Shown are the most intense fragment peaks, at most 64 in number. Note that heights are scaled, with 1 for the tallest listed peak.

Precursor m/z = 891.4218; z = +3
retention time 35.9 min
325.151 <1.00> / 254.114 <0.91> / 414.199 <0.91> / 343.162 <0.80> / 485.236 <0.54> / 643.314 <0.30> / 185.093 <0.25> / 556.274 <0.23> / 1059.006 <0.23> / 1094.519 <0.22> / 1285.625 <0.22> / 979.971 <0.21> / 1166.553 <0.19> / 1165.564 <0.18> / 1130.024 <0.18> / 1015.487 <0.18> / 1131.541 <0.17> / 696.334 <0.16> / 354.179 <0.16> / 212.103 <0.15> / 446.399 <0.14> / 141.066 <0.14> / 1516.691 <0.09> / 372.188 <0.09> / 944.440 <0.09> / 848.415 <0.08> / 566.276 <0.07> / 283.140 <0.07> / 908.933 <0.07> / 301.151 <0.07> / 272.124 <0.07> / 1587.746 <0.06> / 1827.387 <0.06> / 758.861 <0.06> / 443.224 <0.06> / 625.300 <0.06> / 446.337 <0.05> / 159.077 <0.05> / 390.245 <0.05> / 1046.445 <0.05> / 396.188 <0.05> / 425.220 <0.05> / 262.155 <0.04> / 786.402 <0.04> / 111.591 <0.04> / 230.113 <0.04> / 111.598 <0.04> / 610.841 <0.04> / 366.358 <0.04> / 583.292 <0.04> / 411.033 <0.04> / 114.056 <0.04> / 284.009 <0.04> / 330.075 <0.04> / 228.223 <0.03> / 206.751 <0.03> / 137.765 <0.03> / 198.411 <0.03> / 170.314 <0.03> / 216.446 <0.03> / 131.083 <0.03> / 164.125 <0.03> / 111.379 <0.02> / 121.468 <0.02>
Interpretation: [+42.0106]-AASAAAASAAAASAASGSPGPGEGSAGGEKRS (99%)
Molecular formula: C106H174N36O45
Mass error: +0.1 ppm
Bonds covered: 18 of 31
Protein match: Transcription intermediary factor 1-beta (TRIM28, Q13263)
Residues: 2-33
Organism: Homo sapiens
Peak assignments:
  262.155 y2
  390.245 y3
  848.415 y9
  1131.541 y12
  566.276 y12++
  1285.625 y14
  1516.691 y17
  758.861 y17++
  1587.746 y18
  908.933 y21++
  944.440 y22++
  979.971 y23++
  1015.487 y24++
  1059.006 y25++
  1094.519 y26++
  1130.024 y27++
  1165.564 y28++
  114.056 b1
  185.093 b2
  272.124 b3
  343.162 b4
  414.199 b5
  485.236 b6
  556.274 b7
  643.314 b8
  254.114 b3-H2O
  325.151 b4-H2O
  396.188 b5-H2O
  625.300 b8-H2O
  696.334 b9-H2O
  131.083 int AS-CO
  141.066 int AS-H2O
  159.077 int AS
  212.103 int GPG
  230.113 int ASA
  301.151 int ASAA
  372.188 int GGEK

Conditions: Derived from Homo sapiens. Fragmentation: HCD.